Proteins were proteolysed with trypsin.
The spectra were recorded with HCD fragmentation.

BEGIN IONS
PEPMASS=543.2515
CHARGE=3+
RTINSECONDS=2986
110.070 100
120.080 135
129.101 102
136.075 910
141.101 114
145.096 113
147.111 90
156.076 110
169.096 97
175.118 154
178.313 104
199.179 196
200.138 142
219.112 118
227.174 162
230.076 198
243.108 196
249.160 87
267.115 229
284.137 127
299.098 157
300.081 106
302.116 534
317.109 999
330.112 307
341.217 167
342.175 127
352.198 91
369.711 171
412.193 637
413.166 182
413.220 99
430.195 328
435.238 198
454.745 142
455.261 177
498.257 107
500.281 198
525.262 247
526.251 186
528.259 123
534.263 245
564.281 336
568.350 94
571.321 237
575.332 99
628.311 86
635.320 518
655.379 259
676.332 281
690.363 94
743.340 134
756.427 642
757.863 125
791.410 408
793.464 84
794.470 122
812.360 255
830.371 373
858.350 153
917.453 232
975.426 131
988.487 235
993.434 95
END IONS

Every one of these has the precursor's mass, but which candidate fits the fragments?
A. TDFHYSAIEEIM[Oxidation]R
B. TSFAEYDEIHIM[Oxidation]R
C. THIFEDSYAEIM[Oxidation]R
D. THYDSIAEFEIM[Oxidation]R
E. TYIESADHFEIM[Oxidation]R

THIFEDSYAEIM[Oxidation]R, choice C.

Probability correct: 99%
Explained peaks: immonium H at 110.070; immonium F at 120.080; immonium Y at 136.075; y1 at 175.118; b3 at 352.198; y3 at 435.238; y4-CH4SO at 500.281; y4 at 564.281; y5-CH4SO at 571.321; b5 at 628.311; y5 at 635.320; b6 at 743.340; b7-H2O at 812.360; b7 at 830.371; b8-H2O at 975.426; b8 at 993.434